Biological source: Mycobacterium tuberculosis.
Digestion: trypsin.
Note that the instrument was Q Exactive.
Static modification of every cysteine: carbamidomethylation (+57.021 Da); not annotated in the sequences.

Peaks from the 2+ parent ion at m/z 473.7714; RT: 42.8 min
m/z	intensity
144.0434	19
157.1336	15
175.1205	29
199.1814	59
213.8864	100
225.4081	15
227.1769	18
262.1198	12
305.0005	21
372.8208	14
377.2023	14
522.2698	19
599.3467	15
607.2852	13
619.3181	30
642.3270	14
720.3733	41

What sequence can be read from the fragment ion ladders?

The precursor's neutral mass is 945.528 Da, given m/z 473.7714 and charge 2+.

y series, read from the C-terminus, starting from water plus a proton (19.018):
y1 175.1205: +156.1027 = R
y 522.2698: +347.1493 = a gap (residues unknown)
y 619.3181: +97.0483 = P
y 720.3733: +101.0552 = T
Gap between the last y ion and the whole peptide (MH+): 226.16 = a mass that would fit L/I + L/I

The steps fix {226.16}TP{347.1493}R, where a mass stands for residues that they leave open.

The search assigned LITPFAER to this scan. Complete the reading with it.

226.16 Da is LI, whose residues add up to 226.168.
347.1493 Da is FAE, whose residues add up to 347.148.
Its calculated mass is 945.528 Da, and the precursor gives 945.528.

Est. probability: 0.99
Fragment matches: 175.1205: y1 | 199.1814: a2 | 227.1769: b2 | 522.2698: y4 | 619.3181: y5 | 720.3733: y6